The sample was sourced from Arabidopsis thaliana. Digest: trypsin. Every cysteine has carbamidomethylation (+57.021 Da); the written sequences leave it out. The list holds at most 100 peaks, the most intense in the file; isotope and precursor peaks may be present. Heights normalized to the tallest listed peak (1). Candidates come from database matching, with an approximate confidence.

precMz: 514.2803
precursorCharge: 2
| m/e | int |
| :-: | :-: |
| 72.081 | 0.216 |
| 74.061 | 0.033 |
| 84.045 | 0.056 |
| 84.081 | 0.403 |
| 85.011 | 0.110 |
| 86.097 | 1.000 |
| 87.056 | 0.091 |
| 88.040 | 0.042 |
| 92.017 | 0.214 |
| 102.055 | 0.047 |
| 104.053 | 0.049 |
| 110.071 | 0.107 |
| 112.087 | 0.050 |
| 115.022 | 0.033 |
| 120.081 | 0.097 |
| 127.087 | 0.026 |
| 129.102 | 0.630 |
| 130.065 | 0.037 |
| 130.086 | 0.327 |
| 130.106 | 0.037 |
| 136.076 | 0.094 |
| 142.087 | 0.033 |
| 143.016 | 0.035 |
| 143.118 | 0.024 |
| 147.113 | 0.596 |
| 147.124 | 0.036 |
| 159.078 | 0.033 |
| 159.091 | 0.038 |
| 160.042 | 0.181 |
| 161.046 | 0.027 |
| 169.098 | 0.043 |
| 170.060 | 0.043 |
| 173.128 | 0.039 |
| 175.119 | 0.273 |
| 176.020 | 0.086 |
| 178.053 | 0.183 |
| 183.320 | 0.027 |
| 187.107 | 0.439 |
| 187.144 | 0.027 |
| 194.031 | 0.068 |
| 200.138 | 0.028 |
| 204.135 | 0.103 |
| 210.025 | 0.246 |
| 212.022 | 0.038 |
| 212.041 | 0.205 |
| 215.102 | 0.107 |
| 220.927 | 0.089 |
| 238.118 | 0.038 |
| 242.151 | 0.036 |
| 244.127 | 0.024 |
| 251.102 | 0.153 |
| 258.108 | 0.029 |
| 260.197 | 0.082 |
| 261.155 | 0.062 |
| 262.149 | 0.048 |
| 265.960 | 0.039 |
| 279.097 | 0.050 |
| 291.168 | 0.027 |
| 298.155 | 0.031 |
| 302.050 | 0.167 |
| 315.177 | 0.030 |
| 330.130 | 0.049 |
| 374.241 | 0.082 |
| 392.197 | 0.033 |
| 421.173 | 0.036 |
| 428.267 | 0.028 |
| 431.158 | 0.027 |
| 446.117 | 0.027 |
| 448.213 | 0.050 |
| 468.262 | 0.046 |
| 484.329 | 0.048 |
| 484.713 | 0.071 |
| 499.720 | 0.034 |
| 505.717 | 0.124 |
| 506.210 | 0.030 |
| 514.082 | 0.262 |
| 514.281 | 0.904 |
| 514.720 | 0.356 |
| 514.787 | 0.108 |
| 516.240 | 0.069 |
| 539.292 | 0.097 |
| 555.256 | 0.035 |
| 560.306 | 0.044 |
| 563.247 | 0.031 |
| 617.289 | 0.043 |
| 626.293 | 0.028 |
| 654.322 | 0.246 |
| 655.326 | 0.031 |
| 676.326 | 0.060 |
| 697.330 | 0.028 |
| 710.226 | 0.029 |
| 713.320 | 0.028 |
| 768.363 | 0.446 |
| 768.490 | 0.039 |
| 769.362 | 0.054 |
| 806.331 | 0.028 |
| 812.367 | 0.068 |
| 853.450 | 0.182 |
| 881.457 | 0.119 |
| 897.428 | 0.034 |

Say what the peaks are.
84.045 a1; 84.081 imm. K-NH3; 86.097 imm. L/I; 87.056 imm. N; 88.040 imm. D; 112.087 imm. R-NH3; 129.102 y1-H2O; 130.086 y1-NH3; 130.106 y1-H2O 13C; 147.113 y1; 260.197 y2; 374.241 y3; 468.262 b4; 514.281 precursor++; 514.787 precursor++ 13C; 539.292 b5; 560.306 y5; 654.322 b6; 655.326 b6 13C; 768.363 b7; 769.362 b7 13C; 853.450 a8; 881.457 b8

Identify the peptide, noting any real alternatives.
(pyro)-QSLRADNIK, 0.95

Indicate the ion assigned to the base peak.
What appears at m/z 86.097 is imm. L/I, namely the immonium ion of leucine or isoleucine.